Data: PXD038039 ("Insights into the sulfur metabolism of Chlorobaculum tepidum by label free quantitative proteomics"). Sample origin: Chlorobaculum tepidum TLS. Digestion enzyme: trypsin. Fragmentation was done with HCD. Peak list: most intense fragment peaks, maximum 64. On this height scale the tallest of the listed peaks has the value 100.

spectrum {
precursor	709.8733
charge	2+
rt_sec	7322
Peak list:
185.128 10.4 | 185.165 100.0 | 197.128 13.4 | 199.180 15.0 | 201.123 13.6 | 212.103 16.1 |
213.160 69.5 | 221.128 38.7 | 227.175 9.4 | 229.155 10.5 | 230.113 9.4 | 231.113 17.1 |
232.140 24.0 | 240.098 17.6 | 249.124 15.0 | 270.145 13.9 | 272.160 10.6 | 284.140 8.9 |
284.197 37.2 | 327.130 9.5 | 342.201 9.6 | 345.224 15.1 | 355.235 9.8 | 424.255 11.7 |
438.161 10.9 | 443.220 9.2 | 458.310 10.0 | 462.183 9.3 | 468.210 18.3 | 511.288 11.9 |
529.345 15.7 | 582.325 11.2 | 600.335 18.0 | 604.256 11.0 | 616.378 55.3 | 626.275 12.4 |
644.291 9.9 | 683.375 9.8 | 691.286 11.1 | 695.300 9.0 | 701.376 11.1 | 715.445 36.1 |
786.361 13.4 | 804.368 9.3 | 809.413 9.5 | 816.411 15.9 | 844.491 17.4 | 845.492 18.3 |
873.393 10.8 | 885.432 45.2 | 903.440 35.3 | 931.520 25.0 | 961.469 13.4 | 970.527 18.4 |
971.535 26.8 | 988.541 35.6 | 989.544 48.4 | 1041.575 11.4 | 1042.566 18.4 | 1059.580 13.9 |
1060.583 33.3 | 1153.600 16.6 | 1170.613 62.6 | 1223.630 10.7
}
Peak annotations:
y2 +LP	229.155
b2 +VI	213.160
b3 +A	284.197
b4 +A	355.235
b7 +SSA	600.335
b8 +T	701.376
b9 +D	816.411
b10 +S	903.440
b5-H2O	424.255
b6-H2O	511.288
b7-H2O	582.325
b8-H2O	683.375
b10-H2O	885.432
a2	185.165
int. AAS-H2O	212.103
int. AAS	230.113
Best candidate: VIAASSATDSLSSLP, 0.99
Modifications: none | Explained intensity: 33% | Cleavages seen: 8 of 14 | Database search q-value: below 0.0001 | Protein match: Glycosyl transferase, group 1 family protein (CT0839, Q8KE51) | Position in protein: 342-356 | Protein's organism: Chlorobaculum tepidum | Neutral mass: 1417.732 Da